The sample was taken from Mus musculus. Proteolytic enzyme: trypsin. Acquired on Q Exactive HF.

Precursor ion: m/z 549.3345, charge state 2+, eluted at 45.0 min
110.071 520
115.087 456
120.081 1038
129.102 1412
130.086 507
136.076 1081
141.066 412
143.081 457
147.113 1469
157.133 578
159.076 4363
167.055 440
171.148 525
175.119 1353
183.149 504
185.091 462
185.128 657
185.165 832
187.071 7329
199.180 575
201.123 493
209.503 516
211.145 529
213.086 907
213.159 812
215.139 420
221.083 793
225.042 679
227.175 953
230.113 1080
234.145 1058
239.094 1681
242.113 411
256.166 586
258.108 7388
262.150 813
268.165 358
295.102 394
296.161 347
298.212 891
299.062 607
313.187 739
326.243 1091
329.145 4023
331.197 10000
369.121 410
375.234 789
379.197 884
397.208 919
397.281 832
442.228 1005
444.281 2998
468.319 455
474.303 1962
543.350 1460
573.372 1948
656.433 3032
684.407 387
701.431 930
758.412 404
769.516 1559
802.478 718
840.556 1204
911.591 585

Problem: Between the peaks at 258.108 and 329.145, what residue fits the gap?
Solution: Difference 71.037, in line with alanine (A) (residue mass 71.037).

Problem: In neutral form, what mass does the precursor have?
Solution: 1096.654 Da, i.e. (m/z − 1.00728) × 2.

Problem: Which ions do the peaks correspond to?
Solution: {"147.113": "y1 +K", "234.145": "y2 +S", "331.197": "y3 +P", "444.281": "y4 +L", "543.350": "y5 +V", "656.433": "y6 +L", "769.516": "y7 +I", "840.556": "y8 +A", "911.591": "y9 +A", "187.071": "b2 +DA", "258.108": "b3 +A", "329.145": "b4 +A", "442.228": "b5 +I", "129.102": "y1-H2O", "130.086": "y1-NH3", "313.187": "y3-H2O", "159.076": "a2", "230.113": "a3", "115.087": "internal AA-CO", "143.081": "internal AA", "157.133": "internal AI-CO", "183.149": "internal LP-CO", "185.091": "internal PS", "185.128": "internal AI", "185.165": "internal LV-CO", "199.180": "internal IL-CO", "211.145": "internal LP", "213.159": "internal LV", "227.175": "internal IL", "256.166": "internal AAI", "298.212": "internal AIL", "326.243": "internal ILV", "397.281": "internal AILV"}

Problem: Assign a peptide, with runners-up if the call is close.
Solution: DAAAILVLPSK
How sure: 99%
Other contenders: none